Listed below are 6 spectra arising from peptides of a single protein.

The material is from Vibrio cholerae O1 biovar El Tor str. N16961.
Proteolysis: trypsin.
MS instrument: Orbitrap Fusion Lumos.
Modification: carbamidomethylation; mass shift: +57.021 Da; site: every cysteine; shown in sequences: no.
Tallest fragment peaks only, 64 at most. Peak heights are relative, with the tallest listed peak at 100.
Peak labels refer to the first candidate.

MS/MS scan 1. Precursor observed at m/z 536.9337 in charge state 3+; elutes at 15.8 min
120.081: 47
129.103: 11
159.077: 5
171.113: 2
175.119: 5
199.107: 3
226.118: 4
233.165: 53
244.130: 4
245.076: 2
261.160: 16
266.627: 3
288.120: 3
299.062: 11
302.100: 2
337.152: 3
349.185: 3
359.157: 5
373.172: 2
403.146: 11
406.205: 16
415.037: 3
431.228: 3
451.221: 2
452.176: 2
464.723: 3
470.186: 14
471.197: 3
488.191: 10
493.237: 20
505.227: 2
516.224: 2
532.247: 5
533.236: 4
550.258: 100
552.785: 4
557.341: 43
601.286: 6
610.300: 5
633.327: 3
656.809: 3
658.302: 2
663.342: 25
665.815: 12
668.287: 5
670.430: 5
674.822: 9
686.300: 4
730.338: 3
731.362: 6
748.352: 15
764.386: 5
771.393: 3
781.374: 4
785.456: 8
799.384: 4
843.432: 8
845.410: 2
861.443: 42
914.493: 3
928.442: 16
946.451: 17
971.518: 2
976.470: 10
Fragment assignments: 175.12 y1 +R, 349.19 y3 +SS, 406.21 y4 +G, 493.24 y5 +S, 550.26 y6 +G, 663.34 y7 +I, 764.39 y8 +T, 861.44 y9 +P, 431.23 y9^2, 976.47 y10 +D, 552.79 y11^2 +K, 610.30 y12^2 +D, 674.82 y13^2 +E, 731.36 y14^2 +L, 261.16 b2 +FL, 505.23 b4 +ED, 633.33 b5 +K, 748.35 b6 +D, 845.41 b7 +P, 946.45 b8 +T, 532.25 y6-H2O, 533.24 y6-NH3, 266.63 y6-H2O^2, 843.43 y9-H2O, 730.34 b6-H2O, 928.44 b8-H2O, 464.72 b8-H2O^2, 665.82 b13-NH3^2, 233.17 a2, 171.11 int IG, 199.11 int PT, 244.13 int DK, 245.08 int ED, 359.16 int DKD, 373.17 int EDK, 120.08 immonium F
Possible peptides:
* FLEDKDPTIGSGSSR [0.99]
Probable co-eluting peptide: TGEDIPITAR [z=2] - 159.08 b2, 288.12 b3, 403.15 b4, 557.34 y5, 670.43 y6, 785.46 y7, 914.49 y8, 971.52 y9

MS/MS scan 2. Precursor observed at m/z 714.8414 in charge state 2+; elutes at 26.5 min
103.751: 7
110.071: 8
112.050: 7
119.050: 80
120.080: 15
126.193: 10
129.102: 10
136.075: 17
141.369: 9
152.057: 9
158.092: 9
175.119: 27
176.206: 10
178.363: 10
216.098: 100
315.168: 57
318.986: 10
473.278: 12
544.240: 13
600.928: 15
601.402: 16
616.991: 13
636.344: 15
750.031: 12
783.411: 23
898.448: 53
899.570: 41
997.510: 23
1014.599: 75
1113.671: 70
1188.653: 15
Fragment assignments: 175.12 y1 +R, 473.28 y4 +GQL, 636.34 y5 +Y, 783.41 y6 +F, 898.45 y7 +D, 997.51 y8 +V, 158.09 y1-NH3, 120.08 immonium F, 136.08 immonium Y
Possible peptides:
* SDAGTVDFYGQLR [0.99]
Probable co-eluting peptide: TNVVDGQLTIIVR [z=2] - 216.10 b2, 315.17 b3, 601.40 y5, 899.57 y8, 1014.60 y9

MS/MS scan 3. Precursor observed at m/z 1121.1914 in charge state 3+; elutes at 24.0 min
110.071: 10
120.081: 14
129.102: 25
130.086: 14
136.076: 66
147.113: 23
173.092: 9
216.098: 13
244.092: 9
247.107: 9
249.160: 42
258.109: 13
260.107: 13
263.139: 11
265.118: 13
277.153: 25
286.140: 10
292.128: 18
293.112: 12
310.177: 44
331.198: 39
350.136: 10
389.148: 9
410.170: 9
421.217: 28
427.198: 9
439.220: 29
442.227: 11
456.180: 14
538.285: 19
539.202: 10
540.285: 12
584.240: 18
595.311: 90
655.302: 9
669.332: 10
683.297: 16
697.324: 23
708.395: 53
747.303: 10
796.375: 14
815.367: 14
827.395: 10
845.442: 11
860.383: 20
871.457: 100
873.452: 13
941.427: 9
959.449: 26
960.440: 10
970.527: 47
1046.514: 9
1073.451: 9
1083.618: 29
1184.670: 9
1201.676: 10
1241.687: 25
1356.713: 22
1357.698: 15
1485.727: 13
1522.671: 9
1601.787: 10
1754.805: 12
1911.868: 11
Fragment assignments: 147.11 y1 +K, 310.18 y2 +Y, 439.22 y3 +E, 538.29 y4 +V, 595.31 y5 +G, 708.40 y6 +L, 871.46 y7 +Y, 970.53 y8 +V, 1083.62 y9 +L, 1184.67 y10 +T, 1241.69 y11 +G, 1356.71 y12 +D, 1485.73 y13 +E, 277.15 b2 +LY, 697.32 b6, 860.38 b7 +Y, 959.45 b8 +V, 129.10 y1-H2O, 130.09 y1-NH3, 827.40 y15-H2O^2, 941.43 b8-H2O, 249.16 a2, 216.10 int NT, 244.09 int GAD, 258.11 int QE, 260.11 int MQ, 263.14 int YV, 265.12 int YE-CO, 286.14 int GVE, 292.13 int YAG, 293.11 int YE, 350.14 int GYE, 389.15 int MQE, 456.18 int YEY, 136.08 immonium Y
Possible peptides:
* LYAGYEYVMQEANTGADEDGTLVYLGVEYK [0.99]

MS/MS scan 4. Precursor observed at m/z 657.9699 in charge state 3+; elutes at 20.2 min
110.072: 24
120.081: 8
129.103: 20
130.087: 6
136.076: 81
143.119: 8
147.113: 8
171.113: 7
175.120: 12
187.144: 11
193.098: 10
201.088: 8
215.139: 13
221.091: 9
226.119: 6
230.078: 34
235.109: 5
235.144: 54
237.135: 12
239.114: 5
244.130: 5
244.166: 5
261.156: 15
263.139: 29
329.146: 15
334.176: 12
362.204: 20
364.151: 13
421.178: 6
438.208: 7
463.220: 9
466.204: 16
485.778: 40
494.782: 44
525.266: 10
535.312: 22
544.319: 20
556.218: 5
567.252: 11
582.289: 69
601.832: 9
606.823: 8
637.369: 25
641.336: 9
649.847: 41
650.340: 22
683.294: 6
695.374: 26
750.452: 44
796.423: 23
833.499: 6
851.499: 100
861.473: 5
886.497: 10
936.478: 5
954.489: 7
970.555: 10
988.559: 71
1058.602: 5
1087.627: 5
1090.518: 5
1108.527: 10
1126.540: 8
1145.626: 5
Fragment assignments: 147.11 y1 +K, 261.16 y2 +N, 362.20 y3 +T, 525.27 y4 +Y, 582.29 y5 +G, 695.37 y6 +L, 796.42 y7 +T, 954.49 y9 +GT, 1126.54 y11 +GD, 263.14 b2 +VY, 334.18 b3 +A, 463.22 b4 +E, 129.10 y1-H2O, 130.09 y1-NH3, 244.13 y2-NH3, 936.48 y9-H2O, 1108.53 y11-H2O, 235.14 a2, 364.15 int YAE, 136.08 immonium Y
Possible peptides:
* VYAEYGYGDGTTLGYTNK [0.99]
Probable co-eluting peptide: NDVHTLTFTLR [z=2] - 175.12 y1, 230.08 b2, 329.15 b3, 466.20 b4, 567.25 b5, 637.37 y5, 750.45 y6, 851.50 y7, 988.56 y8, 1087.63 y9

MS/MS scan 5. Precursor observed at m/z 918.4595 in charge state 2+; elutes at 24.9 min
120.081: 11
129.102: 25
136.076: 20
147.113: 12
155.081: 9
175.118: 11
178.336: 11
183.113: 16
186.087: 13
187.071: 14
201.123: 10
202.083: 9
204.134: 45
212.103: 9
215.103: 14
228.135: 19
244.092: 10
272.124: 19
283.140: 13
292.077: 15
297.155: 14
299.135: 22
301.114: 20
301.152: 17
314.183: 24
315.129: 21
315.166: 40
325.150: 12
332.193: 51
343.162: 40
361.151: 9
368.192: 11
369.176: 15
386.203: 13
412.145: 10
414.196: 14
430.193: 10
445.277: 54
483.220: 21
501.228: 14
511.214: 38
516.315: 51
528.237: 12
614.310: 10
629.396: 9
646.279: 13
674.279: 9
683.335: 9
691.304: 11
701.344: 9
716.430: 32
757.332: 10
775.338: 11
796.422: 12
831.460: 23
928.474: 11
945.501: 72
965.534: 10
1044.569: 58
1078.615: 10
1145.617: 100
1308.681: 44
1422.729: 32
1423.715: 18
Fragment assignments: 147.11 y1 +K, 204.13 y2 +G, 332.19 y3 +Q, 445.28 y4 +L, 516.32 y5 +A, 629.40 y6 +L, 716.43 y7 +S, 831.46 y8 +D, 945.50 y9 +N, 1044.57 y10 +V, 1145.62 y11 +T, 1308.68 y12 +Y, 1422.73 y13 +N, 228.14 b3 +AGV, 343.16 b4 +D, 414.20 b5 +A, 528.24 b6 +N, 691.30 b7 +Y, 129.10 y1-H2O, 314.18 y3-H2O, 315.17 y3-NH3, 928.47 y9-NH3, 325.15 b4-H2O, 511.21 b6-NH3, 674.28 b7-NH3, 386.20 a5, 183.11 int TV-H2O, 186.09 int AN, 187.07 int DA, 201.12 int TV, 215.10 int VD, 272.12 int GVD, 301.11 int DAN, 430.19 int TVND, 136.08 immonium Y
Possible peptides:
* AGVDANYTVNDSLALQGK [0.99]

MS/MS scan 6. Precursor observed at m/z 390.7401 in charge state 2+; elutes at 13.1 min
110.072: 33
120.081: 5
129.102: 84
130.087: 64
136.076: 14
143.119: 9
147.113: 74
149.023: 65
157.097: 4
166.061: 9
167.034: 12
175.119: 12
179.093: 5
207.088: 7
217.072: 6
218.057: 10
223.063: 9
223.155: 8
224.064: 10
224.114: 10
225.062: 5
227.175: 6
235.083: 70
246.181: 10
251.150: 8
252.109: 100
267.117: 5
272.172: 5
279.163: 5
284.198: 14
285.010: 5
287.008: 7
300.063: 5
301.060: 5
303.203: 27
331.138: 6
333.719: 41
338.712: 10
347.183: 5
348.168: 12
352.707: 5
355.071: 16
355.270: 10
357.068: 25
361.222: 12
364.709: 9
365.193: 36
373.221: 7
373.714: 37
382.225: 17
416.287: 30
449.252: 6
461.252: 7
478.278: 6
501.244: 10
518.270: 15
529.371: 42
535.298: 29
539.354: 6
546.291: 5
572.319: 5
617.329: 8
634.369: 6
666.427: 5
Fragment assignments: 147.11 y1 +K, 246.18 y2 +V, 303.20 y3 +G, 416.29 y4 +L, 529.37 y5 +I, 666.43 y6 +H, 333.72 y6^2, 252.11 b2 +NH, 365.19 b3 +I, 478.28 b4 +L, 535.30 b5 +G, 634.37 b6 +V, 129.10 y1-H2O, 130.09 y1-NH3, 235.08 b2-NH3, 347.18 b3-H2O, 348.17 b3-NH3, 461.25 b4-NH3, 518.27 b5-NH3, 224.11 a2, 382.23 parent-NH3^2, 157.10 int GV, 223.16 int HI-CO, 227.18 int IL, 251.15 int HI, 284.20 int ILG, 110.07 immonium H
Possible peptides:
* NHILGVK [0.99]

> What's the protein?
Porin, putative (VC_1854, Q9KQZ3).

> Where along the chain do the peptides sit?
SDAGTVDFYGQLR (49-61), FLEDKDPTIGSGSSR (66-80), AGVDANYTVNDSLALQGK (81-98), NHILGVK (113-119), LYAGYEYVMQEANTGADEDGTLVYLGVEYK (290-319), VYAEYGYGDGTTLGYTNK (326-343).

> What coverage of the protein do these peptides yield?
Covered residues: 101/368 (27%).